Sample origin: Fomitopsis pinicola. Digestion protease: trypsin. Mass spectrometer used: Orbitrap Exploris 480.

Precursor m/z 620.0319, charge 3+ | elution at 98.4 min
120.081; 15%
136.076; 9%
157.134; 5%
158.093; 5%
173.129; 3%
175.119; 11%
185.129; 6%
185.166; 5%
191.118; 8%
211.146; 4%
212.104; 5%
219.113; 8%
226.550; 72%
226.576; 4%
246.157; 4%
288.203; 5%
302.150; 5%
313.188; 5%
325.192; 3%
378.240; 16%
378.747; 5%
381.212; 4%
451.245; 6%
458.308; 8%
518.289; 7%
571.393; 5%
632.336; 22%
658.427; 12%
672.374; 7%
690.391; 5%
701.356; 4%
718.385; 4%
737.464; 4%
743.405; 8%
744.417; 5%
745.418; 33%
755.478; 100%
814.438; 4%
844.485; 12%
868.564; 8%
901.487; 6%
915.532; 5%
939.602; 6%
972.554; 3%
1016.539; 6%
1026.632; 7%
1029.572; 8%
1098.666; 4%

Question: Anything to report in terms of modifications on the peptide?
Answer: No, none.

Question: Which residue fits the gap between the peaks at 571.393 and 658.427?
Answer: Gap 87.034: serine (S), residue mass 87.032.

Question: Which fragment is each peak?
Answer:
  175.12 y1 +R
  246.16 y2 +A
  458.31 y4 +VL
  571.39 y5 +L
  658.43 y6 +S
  755.48 y7 +P
  378.24 y7++
  868.56 y8 +L
  939.60 y9 +A
  1026.63 y10 +S
  219.11 b2 +FA
  690.39 b7
  158.09 y1-NH3
  737.46 y7-H2O
  302.15 b3-H2O
  672.37 b7-H2O
  743.41 b8-H2O
  814.44 b9-H2O
  901.49 b10-H2O
  191.12 a2
  157.13 internal AL-CO
  185.13 internal AL
  211.15 internal LP
  120.08 immonium F

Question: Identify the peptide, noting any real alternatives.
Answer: FATVSALAASALPSLVLAR (99%)

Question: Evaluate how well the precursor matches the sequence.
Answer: Theoretical m/z 620.0314; mass error +0.8 ppm.

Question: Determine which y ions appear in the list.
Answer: y1, y2, y4, y5, y6, y7, y8, y9 and y10.

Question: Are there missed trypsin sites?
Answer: Zero.